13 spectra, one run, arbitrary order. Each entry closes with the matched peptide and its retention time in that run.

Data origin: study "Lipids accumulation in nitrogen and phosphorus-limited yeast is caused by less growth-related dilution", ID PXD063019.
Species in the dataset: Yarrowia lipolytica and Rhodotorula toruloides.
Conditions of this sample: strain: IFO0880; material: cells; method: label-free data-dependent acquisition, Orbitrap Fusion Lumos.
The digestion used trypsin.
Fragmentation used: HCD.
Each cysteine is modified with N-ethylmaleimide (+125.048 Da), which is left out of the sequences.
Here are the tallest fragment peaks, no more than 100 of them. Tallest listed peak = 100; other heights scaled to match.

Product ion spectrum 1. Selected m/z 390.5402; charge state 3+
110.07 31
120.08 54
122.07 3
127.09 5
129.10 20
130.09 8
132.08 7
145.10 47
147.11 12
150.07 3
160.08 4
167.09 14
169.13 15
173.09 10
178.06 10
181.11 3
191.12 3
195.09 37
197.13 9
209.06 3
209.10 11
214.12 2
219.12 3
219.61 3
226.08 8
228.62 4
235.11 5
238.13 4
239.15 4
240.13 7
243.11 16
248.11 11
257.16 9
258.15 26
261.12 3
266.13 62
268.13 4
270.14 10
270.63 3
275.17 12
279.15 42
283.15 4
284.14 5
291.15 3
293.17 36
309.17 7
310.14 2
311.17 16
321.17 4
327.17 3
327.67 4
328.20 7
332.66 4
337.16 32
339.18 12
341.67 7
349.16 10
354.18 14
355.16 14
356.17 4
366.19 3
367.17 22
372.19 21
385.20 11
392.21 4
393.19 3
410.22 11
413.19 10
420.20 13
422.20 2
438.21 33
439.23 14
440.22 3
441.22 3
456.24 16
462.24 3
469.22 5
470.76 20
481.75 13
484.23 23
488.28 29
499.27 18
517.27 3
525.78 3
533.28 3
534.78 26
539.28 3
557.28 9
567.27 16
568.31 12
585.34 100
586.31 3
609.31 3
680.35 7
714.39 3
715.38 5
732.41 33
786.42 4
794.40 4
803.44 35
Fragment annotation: y1 +K = 147.11 | y2 +Q = 275.17 | y4 +VN = 488.28 | y5 +P = 585.34 | y5++ = 293.17 | y6 +F = 732.41 | y7 +A = 803.44 | y8++ +H = 470.76 | y9++ +G = 499.27 | y10++ +A = 534.78 | b2 +TA = 173.09 | b4 +GH = 367.17 | b5 +A = 438.21 | b5++ = 219.61 | b7++ +FP = 341.67 | y1-H2O = 129.10 | y1-NH3 = 130.09 | y2-H2O = 257.16 | y2-NH3 = 258.15 | y3-NH3 = 372.19 | y5-NH3 = 568.31 | y6-NH3 = 715.38 | y7-NH3 = 786.42 | y8-NH3++ = 462.24 | b4-H2O = 349.16 | b5-H2O = 420.20 | b6-H2O = 567.27 | b6-H2O++ = 284.14 | b7-H2O++ = 332.66 | a2 = 145.10 | a4 = 339.18 | a5 = 410.22 | internal GH-CO = 167.09 | internal PV-CO = 169.13 | internal HA-CO = 181.11 | internal AF-CO = 191.12 | internal GH = 195.09 | internal PV = 197.13 | internal HA = 209.10 | internal VN = 214.12 | internal AF = 219.12 | internal NQ = 243.11 | internal AGH = 266.13 | internal PVN = 311.17 | internal AGHA = 337.16 | internal HAF = 356.17 | internal GHAF = 413.19 | internal PVNQ = 439.23 | imm. H = 110.07 | imm. F = 120.08
Likeliest peptide: TAGHAFPVNQK, 99%
Eluted at 21.5 min

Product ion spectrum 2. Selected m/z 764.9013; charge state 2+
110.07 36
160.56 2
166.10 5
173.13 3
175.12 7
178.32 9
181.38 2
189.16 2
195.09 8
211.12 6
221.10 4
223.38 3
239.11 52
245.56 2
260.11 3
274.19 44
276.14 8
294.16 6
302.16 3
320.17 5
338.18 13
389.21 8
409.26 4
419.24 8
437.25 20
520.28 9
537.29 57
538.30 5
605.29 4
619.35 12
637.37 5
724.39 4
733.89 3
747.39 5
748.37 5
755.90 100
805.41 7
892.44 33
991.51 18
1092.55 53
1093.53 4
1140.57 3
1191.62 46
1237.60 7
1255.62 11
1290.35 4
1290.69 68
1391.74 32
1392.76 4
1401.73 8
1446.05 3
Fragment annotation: y1 +R = 175.12 | y2 +V = 274.19 | y3 +D = 389.21 | y5 +TD = 605.29 | y7 +TV = 805.41 | y8 +S = 892.44 | y9 +V = 991.51 | y10 +T = 1092.55 | y11 +V = 1191.62 | y12 +V = 1290.69 | y13 +T = 1391.74 | b2 +HT = 239.11 | b3 +V = 338.18 | b4 +V = 437.25 | b5 +T = 538.30 | b6 +V = 637.37 | b7 +S = 724.39 | b11 = 1140.57 | b12 +D = 1255.62 | b2-H2O = 221.10 | b3-H2O = 320.17 | b4-H2O = 419.24 | b5-H2O = 520.28 | b6-H2O = 619.35 | b12-H2O = 1237.60 | a2 = 211.12 | a4 = 409.26 | precursor-H2O++ = 755.90 | imm. H = 110.07
Likeliest peptide: HTVVTVSTVTDDVR, 99%
Eluted at 46.5 min

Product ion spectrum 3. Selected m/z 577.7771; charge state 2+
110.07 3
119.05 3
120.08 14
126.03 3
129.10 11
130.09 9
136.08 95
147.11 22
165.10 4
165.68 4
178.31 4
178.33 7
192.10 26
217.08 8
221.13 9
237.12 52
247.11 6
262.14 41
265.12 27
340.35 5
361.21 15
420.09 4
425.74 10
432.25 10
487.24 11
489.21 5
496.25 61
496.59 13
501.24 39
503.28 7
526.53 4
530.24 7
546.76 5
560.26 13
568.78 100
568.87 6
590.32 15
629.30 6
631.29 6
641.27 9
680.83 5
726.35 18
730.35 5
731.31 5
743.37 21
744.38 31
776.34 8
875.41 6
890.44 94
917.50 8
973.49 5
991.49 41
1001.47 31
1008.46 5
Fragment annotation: y1 +K = 147.11 | y2 +D = 262.14 | y3 +V = 361.21 | y7 = 743.37 | y8 +F = 890.44 | y9 +T = 991.49 | y9++ = 496.25 | b2 +YT = 265.12 | y1-H2O = 129.10 | y1-NH3 = 130.09 | y7-NH3 = 726.35 | y9-H2O = 973.49 | y9-H2O++ = 487.24 | b2-H2O = 247.11 | b7-H2O = 776.34 | b8-H2O = 875.41 | a2 = 237.12 | precursor-H2O++ = 568.78 | imm. H = 110.07 | imm. F = 120.08 | imm. Y = 136.08
Likeliest peptide: YTFHSASVDK, 99%
Eluted at 35.5 min

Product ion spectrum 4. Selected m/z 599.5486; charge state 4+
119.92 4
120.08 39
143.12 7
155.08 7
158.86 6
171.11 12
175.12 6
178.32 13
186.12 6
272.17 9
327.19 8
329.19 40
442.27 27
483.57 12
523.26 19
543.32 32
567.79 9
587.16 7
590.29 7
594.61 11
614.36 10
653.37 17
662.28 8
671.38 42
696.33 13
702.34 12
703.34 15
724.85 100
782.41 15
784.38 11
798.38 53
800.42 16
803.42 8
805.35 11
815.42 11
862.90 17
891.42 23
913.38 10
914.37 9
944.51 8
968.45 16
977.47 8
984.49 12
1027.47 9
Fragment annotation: y1 +R = 175.12 | y2 +P = 272.17 | y3 +G = 329.19 | y4 +L = 442.27 | y5 +T = 543.32 | y6 +A = 614.36 | y7 +G = 671.38 | y8 +E = 800.42 | b10++ = 567.79 | b13++ +AGE = 696.33 | b14++ +G = 724.85 | b14+++ = 483.57 | b15++ +F = 798.38 | b16++ +E = 862.90 | b17++ +G = 891.42 | b17+++ = 594.61 | y7-H2O = 653.37 | y7-H2O++ = 327.19 | y8-H2O = 782.41 | b19-H2O++ = 968.45 | internal VA-CO = 143.12 | internal PG = 155.08 | internal VA = 171.11 | imm. F = 120.08
Likeliest peptide: DESRKPGQHVAGEGFEGATLGPR, 99%
Eluted at 35.7 min

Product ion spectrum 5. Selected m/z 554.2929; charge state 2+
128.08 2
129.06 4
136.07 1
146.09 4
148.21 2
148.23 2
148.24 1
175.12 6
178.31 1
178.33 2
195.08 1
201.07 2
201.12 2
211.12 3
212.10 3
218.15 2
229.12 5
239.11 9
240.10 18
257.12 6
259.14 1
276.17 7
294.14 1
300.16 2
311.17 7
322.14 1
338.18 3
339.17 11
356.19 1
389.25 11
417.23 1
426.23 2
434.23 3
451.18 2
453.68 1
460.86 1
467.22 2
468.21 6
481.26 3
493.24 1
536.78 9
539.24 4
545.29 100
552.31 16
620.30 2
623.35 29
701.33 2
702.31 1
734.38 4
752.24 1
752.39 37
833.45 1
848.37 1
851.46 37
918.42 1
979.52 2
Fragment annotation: y1 +R = 175.12 | y2 +T = 276.17 | y3 +L = 389.25 | y4 +Y = 552.31 | y5 +A = 623.35 | y6 +E = 752.39 | y7 +V = 851.46 | y7++ = 426.23 | y8 +Q = 979.52 | b2 +QQ = 257.12 | b3 +V = 356.19 | y2-NH3 = 259.14 | y6-H2O = 734.38 | y7-H2O = 833.45 | y7-H2O++ = 417.23 | y8-H2O++ = 481.26 | b2-H2O = 239.11 | b2-NH3 = 240.10 | b3-H2O = 338.18 | b3-NH3 = 339.17 | b4-H2O = 467.22 | b4-NH3 = 468.21 | b5-NH3 = 539.24 | b6-H2O = 701.33 | b6-NH3 = 702.31 | precursor-H2O++ = 545.29 | internal VE-CO = 201.12 | internal VE = 229.12 | internal VEA = 300.16 | imm. Y = 136.07
Likeliest peptide: QQVEAYLTR, 99%
Eluted at 38.3 min

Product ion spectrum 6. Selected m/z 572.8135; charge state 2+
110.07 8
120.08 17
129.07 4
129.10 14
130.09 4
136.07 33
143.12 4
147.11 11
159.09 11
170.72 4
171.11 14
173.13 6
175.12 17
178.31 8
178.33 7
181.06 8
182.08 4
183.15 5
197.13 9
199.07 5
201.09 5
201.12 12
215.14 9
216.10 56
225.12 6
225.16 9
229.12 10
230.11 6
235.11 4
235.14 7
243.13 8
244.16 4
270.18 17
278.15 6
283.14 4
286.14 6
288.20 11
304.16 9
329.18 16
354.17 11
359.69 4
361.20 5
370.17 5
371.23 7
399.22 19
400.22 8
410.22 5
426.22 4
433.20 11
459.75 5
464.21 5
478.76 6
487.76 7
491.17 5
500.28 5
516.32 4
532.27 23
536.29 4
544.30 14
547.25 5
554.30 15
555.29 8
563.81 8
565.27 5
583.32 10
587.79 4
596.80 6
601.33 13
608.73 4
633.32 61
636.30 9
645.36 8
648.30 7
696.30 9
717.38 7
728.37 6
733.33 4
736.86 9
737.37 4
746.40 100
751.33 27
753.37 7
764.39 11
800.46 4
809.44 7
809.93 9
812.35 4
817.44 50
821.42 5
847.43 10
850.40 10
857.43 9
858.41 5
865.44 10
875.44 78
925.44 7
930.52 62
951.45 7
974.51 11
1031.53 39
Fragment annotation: y1 +R = 175.12 | y2 +E = 304.16 | y3 +E = 433.20 | y4 +V = 532.27 | y5 +T = 633.32 | y6 +L = 746.40 | y7 +E = 875.44 | y8 +V = 974.51 | y8++ = 487.76 | y9 +G = 1031.53 | b2 +LG = 171.11 | b3 +V = 270.18 | b4 +E = 399.22 | y7-H2O = 857.43 | y7-NH3 = 858.41 | y8-H2O++ = 478.76 | a2 = 143.12 | a4 = 371.23 | precursor-H2O++ = 563.81 | internal GVE = 286.14
Likeliest peptide: LGVELTVEER, 99%
Eluted at 54.5 min

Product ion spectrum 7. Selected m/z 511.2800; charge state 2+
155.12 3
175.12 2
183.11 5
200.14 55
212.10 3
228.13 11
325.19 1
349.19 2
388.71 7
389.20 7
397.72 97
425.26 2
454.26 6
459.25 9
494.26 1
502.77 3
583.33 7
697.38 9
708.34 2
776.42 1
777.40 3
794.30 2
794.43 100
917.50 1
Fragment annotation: y1 +R = 175.12 | y3 +HL = 425.26 | y5 +GT = 583.33 | y6 +N = 697.38 | y6++ = 349.19 | y7 +P = 794.43 | y7++ = 397.72 | y8++ +L = 454.26 | b2 +NL = 228.13 | b3 +P = 325.19 | y7-H2O = 776.42 | y7-NH3 = 777.40 | y7-H2O++ = 388.71 | y7-NH3++ = 389.20 | a2 = 200.14 | precursor-NH3++ = 502.77 | internal PN = 212.10
Likeliest peptide: NLPNGTHLR, 99%
Eluted at 23.8 min

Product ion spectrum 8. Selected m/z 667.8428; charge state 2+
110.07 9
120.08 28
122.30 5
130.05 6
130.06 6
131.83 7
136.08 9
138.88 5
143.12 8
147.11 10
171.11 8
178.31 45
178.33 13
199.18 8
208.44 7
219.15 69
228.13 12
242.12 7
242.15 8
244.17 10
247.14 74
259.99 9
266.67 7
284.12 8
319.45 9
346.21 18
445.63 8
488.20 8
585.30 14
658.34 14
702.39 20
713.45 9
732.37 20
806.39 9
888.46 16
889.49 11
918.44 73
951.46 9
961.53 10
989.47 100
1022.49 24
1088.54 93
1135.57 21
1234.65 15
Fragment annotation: y1 +K = 147.11 | y5 = 585.30 | y6 +F = 732.37 | y8 +GE = 918.44 | y9 +A = 989.47 | y10 +V = 1088.54 | b2 +VF = 247.14 | b3 +V = 346.21 | a2 = 219.15 | internal VA-CO = 143.12 | internal VA = 171.11 | internal VAG = 228.13 | imm. F = 120.08
Likeliest peptide: VFVAGEFGFFSK, 99%
Eluted at 82.3 min

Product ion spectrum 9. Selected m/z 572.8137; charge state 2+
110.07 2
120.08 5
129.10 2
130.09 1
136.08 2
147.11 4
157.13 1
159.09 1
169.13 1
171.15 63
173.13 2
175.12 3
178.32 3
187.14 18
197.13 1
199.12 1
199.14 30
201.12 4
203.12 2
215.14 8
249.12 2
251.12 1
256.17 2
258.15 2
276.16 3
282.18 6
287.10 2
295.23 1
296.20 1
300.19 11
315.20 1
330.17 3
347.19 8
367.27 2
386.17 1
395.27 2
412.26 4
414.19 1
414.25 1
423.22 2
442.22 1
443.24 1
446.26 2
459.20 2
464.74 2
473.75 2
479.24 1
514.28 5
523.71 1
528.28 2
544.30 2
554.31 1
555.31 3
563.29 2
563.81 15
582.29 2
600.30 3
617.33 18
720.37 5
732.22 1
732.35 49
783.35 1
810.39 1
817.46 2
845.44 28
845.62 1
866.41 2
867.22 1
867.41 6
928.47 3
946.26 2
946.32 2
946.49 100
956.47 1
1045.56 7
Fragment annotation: y1 +K = 147.11 | y2 +E = 276.16 | y3 +A = 347.19 | y4 +V = 446.26 | y6 +GN = 617.33 | y7 +D = 732.35 | y8 +L = 845.44 | y8++ = 423.22 | y9 +T = 946.49 | y9++ = 473.75 | y10 +V = 1045.56 | b2 +VV = 199.14 | b3 +T = 300.19 | y1-H2O = 129.10 | y1-NH3 = 130.09 | y2-H2O = 258.15 | y3-NH3 = 330.17 | y6-NH3 = 600.30 | y9-H2O = 928.47 | y9-H2O++ = 464.74 | y10-H2O++ = 514.28 | b3-H2O = 282.18 | b4-H2O = 395.27 | a2 = 171.15 | precursor-H2O++ = 563.81 | internal VT-CO = 173.13 | internal TL-CO = 187.14 | internal TL-H2O = 197.13 | internal VT = 201.12 | internal TL = 215.14 | internal DGN = 287.10 | internal DGNV = 386.17
Likeliest peptide: VVTLDGNVAEK, 99%
Eluted at 37.3 min

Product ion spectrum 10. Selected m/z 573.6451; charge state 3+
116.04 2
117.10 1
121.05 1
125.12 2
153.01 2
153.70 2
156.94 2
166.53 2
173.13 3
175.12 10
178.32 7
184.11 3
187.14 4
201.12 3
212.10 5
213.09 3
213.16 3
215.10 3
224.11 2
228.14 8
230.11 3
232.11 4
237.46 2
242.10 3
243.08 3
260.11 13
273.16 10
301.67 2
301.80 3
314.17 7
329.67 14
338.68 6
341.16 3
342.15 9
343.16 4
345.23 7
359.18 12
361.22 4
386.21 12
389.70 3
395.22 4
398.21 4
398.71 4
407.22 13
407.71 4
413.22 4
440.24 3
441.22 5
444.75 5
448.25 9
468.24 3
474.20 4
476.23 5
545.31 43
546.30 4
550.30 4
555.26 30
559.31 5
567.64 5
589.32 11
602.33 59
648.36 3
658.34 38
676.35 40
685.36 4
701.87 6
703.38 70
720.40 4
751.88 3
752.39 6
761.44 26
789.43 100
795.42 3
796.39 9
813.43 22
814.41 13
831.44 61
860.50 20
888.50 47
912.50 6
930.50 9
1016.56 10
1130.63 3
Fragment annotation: y1 +R = 175.12 | y3 +SV = 361.22 | y4 +S = 448.25 | y5 +P = 545.31 | y5++ = 273.16 | y6 +G = 602.33 | y6++ = 301.67 | y7 +T = 703.38 | y8 +Q = 831.44 | y9 +V = 930.50 | y11 +SL = 1130.63 | b4 = 476.23 | b5 +I = 589.32 | b6 +S = 676.35 | b6++ = 338.68 | b7 +L = 789.43 | b7++ = 395.22 | b8 +V = 888.50 | b8++ = 444.75 | b9 +Q = 1016.56 | b10++ +T = 559.31 | y7-H2O = 685.36 | y8-H2O = 813.43 | y8-NH3 = 814.41 | y8-H2O++ = 407.22 | y8-NH3++ = 407.71 | y9-H2O = 912.50 | b6-H2O = 658.34 | b6-H2O++ = 329.67 | b7-H2O++ = 386.21 | b10-H2O++ = 550.30 | a6 = 648.36 | a7 = 761.44 | a8 = 860.50 | precursor-H2O+++ = 567.64 | internal IS-CO = 173.13 | internal IS = 201.12 | internal QT-H2O = 212.10 | internal VQ = 228.14 | internal QT = 230.11 | internal TGPS = 343.16
Likeliest peptide: RMSTISLVQTGPSSVR, 99%
Eluted at 48.0 min

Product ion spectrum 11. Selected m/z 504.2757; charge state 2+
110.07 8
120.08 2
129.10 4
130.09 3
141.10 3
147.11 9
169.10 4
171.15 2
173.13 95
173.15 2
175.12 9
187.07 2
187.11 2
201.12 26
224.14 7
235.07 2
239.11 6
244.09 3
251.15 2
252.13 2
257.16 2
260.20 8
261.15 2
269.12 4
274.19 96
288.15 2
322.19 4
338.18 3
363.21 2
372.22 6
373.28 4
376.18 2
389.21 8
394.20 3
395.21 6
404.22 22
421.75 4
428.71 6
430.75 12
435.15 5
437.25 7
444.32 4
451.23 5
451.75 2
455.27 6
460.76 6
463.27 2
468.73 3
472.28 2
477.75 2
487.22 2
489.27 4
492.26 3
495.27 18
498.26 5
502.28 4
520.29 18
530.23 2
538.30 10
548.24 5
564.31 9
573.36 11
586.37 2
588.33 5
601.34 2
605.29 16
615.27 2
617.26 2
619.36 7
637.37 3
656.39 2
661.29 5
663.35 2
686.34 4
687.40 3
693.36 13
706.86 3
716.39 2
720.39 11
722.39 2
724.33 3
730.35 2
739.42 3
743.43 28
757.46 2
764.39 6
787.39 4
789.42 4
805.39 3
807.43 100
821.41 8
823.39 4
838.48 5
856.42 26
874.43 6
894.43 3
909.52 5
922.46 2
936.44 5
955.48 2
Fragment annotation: y1 +K = 147.11 | y2 +L = 260.20 | y3 +I = 373.28 | y4 +A = 444.32 | y5 +E = 573.36 | y6 +M[Oxidation] = 720.39 | y7 +S = 807.43 | y7++ = 404.22 | y8++ +L = 460.76 | b2 +SL = 201.12 | b3 +S = 288.15 | y1-H2O = 129.10 | y1-NH3 = 130.09 | y6-CH4SO = 656.39 | y7-CH4SO = 743.43 | y7-H2O = 789.42 | y7-CH4SO++ = 372.22 | y7-H2O++ = 395.21 | y8-H2O++ = 451.75 | b6-H2O = 617.26 | b7-H2O = 730.35 | a2 = 173.13 | precursor-CH4SO++ = 472.28 | precursor-H2O++ = 495.27 | internal SM[Oxidation] = 235.07 | internal SM[Oxidation]EA = 435.15
Likeliest peptide: SLSM[Oxidation]EAILK, 99%
Eluted at 43.2 min

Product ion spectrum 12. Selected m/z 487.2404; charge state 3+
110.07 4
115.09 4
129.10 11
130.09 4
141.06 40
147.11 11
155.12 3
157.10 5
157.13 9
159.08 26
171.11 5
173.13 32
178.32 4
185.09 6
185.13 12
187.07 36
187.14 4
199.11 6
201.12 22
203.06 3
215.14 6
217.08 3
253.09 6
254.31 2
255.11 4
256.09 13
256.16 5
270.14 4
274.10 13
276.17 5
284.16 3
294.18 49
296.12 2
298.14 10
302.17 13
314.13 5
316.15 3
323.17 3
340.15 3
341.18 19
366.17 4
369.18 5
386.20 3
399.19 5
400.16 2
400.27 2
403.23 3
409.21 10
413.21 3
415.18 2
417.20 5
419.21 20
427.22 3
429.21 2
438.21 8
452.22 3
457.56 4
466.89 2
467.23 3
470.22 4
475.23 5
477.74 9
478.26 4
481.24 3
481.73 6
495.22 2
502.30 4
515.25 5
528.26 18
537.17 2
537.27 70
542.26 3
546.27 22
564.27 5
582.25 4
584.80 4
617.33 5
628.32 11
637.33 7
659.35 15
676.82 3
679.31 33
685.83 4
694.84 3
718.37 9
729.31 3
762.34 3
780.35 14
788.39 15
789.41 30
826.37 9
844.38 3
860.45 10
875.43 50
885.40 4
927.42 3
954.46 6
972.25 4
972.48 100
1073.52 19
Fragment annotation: y1 +K = 147.11 | y2 +F = 294.18 | y3 +D = 409.21 | y4 +H = 546.27 | y5 +L = 659.35 | y6 +E = 788.39 | y7 +S = 875.43 | y7++ = 438.21 | y8 +P = 972.48 | y9 +T = 1073.52 | y9++ = 537.27 | y11++ +SL = 637.33 | y12++ +D = 694.84 | b2 +AD = 187.07 | b3 +S = 274.10 | y1-H2O = 129.10 | y1-NH3 = 130.09 | y2-H2O = 276.17 | y4-H2O = 528.26 | y7-H2O++ = 429.21 | y8-H2O = 954.46 | y8-H2O++ = 477.74 | y10-H2O++ = 584.80 | y11-H2O++ = 628.32 | y12-H2O++ = 685.83 | b3-H2O = 256.09 | b4-H2O = 369.18 | b5-H2O = 470.22 | a2 = 159.08 | precursor-H2O+++ = 481.24 | internal PS-CO = 157.10 | internal TP-CO = 171.11 | internal SL-CO = 173.13 | internal PS = 185.09 | internal LT-CO = 187.14 | internal TP = 199.11 | internal SL = 201.12 | internal DS = 203.06 | internal LT = 215.14 | internal SE = 217.08 | internal HD = 253.09 | internal SLT-H2O = 284.16 | internal PSE-H2O = 296.12 | internal DSL-H2O = 298.14 | internal SLT = 302.17 | internal PSE = 314.13 | internal DSL = 316.15 | internal LHD = 366.17 | internal HDF = 400.16 | internal TPSE = 415.18 | internal DSLT = 417.20 | internal SELH = 467.23 | internal ELHD = 495.22 | internal PSELH = 564.27 | internal PSELHD = 679.31 | imm. H = 110.07
Likeliest peptide: ADSLTPSELHDFK, 99%
Likely interfering peptide: LAATDVLDR, charge 2, m/z 487.27; its peaks: b2 = 185.13 | b3 = 256.16 | y3 = 403.23 | y4 = 502.30 | y5 = 617.33 | y6 = 718.37 | y7 = 789.41 | y8 = 860.45
Eluted at 47.2 min

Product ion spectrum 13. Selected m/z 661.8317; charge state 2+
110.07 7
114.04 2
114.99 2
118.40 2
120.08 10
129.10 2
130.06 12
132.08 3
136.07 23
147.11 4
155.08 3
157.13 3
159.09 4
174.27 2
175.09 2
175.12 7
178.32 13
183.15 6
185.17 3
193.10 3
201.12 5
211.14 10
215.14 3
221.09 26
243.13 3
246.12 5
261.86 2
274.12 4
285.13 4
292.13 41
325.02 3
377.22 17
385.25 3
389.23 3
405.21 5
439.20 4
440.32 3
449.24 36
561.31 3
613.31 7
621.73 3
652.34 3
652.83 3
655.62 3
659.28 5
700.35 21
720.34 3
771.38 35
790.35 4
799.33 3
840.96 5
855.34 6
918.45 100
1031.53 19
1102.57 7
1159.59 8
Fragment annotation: y1 +R = 175.12 | y3 +PL = 385.25 | y4 +C = 613.31 | y5 +S = 700.35 | y6 +A = 771.38 | y7 +F = 918.45 | y8 +I = 1031.53 | y9 +A = 1102.57 | y10 +G = 1159.59 | b2 +YG = 221.09 | b3 +A = 292.13 | b4 +I = 405.21 | b3-H2O = 274.12 | a2 = 193.10 | a4 = 377.22 | precursor-H2O++ = 652.83 | internal PL-CO = 183.15 | internal PL = 211.14 | internal CPL = 439.20 | imm. F = 120.08 | imm. Y = 136.07
Likeliest peptide: YGAIFASCPLR, 99%
Eluted at 75.6 min